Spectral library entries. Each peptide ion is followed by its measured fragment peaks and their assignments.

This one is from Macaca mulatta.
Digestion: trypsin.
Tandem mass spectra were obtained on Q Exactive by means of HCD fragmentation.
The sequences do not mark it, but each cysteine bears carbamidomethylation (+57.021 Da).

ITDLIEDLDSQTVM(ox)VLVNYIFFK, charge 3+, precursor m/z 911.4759
113.060	74	?
129.092	82	?
130.086	78	y1-NH3
131.070	277	?
133.086	240	?
147.091	65	?
147.102	999	?
147.112	144	y1
149.080	255	?
185.118	85	?
187.143	89	a2
201.123	70	int TV
203.128	112	?
215.138	110	b2
219.116	114	int VM(ox)-CO
221.139	82	?
229.117	73	int DL
247.110	86	int VM(ox)
261.134	53	?
294.180	234	y2
298.585	50	?
312.154	91	b3-H2O
330.164	417	b3
380.941	55	?
415.253	252	a4
441.249	392	y3
443.249	286	b4
490.841	68	?
554.334	76	y4
556.337	142	b5
685.367	85	b6
713.350	69	?
831.435	231	y6
913.936	60	?
930.506	471	y7
1043.599	364	y8
1142.674	74	?
1160.296	70	?
1226.690	78	?
1289.693	300	y10
Probability: 99%

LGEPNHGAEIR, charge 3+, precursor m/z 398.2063
102.055	245	immonium E
110.072	342	immonium H
115.087	111	?
129.102	289	?
130.065	42	?
130.086	74	?
136.076	45	?
141.066	97	?
143.118	109	a2
147.113	105	?
159.076	163	int GE-CO
171.113	265	b2
175.119	261	y1
184.108	85	int PN-CO
187.071	144	int GE
195.076	85	?
212.103	206	int PN
288.203	536	y2
300.191	35	?
341.685	398	y6++
349.161	87	int PNH
381.682	101	?
403.700	137	?
429.714	123	?
438.229	140	y8-H2O++
438.721	467	y8-NH3++
447.232	999	y8++
488.285	89	y4
494.235	39	?
502.749	190	y9-H2O++
503.250	197	y9-H2O++ M+1
517.212	34	?
531.259	86	y10-H2O++
540.266	301	y10++
545.231	36	?
545.304	604	y5
607.271	38	?
682.363	348	y6
796.407	100	y7
893.456	158	y8
Probability: 99%

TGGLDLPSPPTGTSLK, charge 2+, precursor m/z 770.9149
101.072	38	?
109.395	39	?
120.081	52	?
129.102	63	y1-H2O
130.065	48	?
130.086	47	y1-NH3
132.077	62	?
136.076	44	?
147.113	87	y1
157.134	26	?
159.076	54	b2
159.092	153	?
170.060	106	?
171.076	45	?
204.114	40	?
216.098	204	b3
243.109	58	?
284.161	39	?
286.139	67	int GLD
301.186	100	a4
329.182	55	b4
343.160	91	int GGLD
397.244	26	?
398.201	172	?
408.189	43	?
426.198	289	b5-H2O
444.208	316	b5
492.772	26	y10++
511.289	40	?
512.272	97	?
529.297	122	a6
539.282	135	b6-H2O
557.293	154	b6
800.452	437	y8
838.417	47	?
887.488	83	y9
966.516	58	y10-H2O
984.535	999	y10
1097.622	95	y11
1212.646	81	y12
Probability: 99%

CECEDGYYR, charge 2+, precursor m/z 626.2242
101.072	522	?
120.081	219	?
129.103	277	?
133.043	914	a1
136.076	175	immonium Y
145.117	124	?
147.112	216	?
164.998	115	?
171.077	143	?
173.055	165	int DG
175.118	253	y1
187.072	159	?
197.237	120	?
199.071	196	?
204.086	209	?
234.145	450	?
244.075	164	?
247.266	122	?
262.086	959	a2
272.071	133	b2-H2O
275.208	166	?
290.081	699	b2
296.108	449	?
316.344	125	?
338.184	180	y2
449.660	135	?
558.265	661	y4
620.359	149	?
635.041	134	?
673.302	204	y5
684.545	153	?
714.305	161	?
735.320	176	?
802.340	194	y6
848.374	190	?
893.453	182	?
945.337	138	y7-NH3
950.481	295	?
962.374	999	y7
963.365	297	?
Probability: 99%